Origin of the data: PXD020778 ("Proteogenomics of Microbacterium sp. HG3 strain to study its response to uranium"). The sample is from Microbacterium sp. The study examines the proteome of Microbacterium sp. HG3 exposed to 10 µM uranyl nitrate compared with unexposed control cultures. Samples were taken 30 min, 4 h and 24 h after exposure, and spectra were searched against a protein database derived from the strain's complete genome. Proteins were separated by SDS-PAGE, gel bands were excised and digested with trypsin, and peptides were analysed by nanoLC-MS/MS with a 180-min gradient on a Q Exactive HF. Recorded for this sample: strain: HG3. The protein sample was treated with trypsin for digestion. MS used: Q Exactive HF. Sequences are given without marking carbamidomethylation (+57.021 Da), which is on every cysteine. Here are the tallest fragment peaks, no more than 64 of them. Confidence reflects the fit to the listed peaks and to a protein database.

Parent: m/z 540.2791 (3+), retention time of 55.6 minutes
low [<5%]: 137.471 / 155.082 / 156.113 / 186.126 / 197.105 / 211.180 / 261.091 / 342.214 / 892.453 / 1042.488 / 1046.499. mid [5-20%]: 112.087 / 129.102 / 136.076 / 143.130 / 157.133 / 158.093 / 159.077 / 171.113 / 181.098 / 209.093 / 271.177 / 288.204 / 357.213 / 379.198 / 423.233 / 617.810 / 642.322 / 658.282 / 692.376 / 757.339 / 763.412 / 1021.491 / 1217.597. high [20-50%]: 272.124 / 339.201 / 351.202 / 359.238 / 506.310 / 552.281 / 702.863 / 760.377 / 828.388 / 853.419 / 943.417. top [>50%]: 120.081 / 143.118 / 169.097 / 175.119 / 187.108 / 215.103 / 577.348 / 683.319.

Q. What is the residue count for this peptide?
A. Residues: 15.

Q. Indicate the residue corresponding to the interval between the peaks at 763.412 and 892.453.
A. Observed difference: 129.041. Matching residue: glutamate (E). Residue mass: 129.043.

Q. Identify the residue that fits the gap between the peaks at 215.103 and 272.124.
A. The interval measures 57.021 and matches glycine (G), residue mass 57.021.

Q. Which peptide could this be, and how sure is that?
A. VDGIGREEADAFALR, confident

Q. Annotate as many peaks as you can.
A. y1 = 175.119, y2 = 288.204, y3 = 359.238, y4 = 506.310, y5 = 577.348, y6 = 692.376, y7 = 763.412, y8 = 892.453, y9 = 1021.491, y11++ = 617.810, y13++ = 702.863, y14++ = 760.377, b2 = 215.103, b3 = 272.124, b10 = 1042.488, y1-NH3 = 158.093, y2-NH3 = 271.177, y3-NH3 = 342.214, y11-NH3 = 1217.597, a2 = 187.108, int GI-CO = 143.118, int GI = 171.113, Imm-R-NH3 = 112.087, Imm-F = 120.081

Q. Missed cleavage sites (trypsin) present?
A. 1 missed: after R6.

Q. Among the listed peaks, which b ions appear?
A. b2, b3 and b10.